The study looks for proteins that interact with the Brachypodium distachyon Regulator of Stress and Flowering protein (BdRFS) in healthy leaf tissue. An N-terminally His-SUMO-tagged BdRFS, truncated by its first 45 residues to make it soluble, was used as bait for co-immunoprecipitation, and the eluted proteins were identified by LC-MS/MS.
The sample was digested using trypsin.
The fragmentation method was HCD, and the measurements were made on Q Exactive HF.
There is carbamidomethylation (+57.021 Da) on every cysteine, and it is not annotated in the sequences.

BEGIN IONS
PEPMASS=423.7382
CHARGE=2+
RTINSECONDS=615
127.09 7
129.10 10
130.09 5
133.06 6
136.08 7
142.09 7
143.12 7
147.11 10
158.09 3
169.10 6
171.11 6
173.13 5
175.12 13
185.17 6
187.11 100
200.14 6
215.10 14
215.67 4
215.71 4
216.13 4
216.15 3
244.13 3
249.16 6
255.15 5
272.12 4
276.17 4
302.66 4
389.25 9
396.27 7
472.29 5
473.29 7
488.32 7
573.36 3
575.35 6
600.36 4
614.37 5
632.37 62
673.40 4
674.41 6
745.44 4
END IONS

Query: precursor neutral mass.
845.462 Da. Working: subtract the proton mass 1.00728 from the m/z, then multiply by 2.

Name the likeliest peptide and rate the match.
DVGSVITR
Estimated confidence: confident, 99%

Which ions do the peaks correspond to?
[(158.09, "y1-17"), (175.12, "y1"), (187.11, "a2"), (215.10, "b2"), (244.13, "a3"), (272.12, "b3"), (276.17, "y2"), (389.25, "y3"), (488.32, "y4"), (575.35, "y5"), (614.37, "y6-18"), (632.37, "y6")]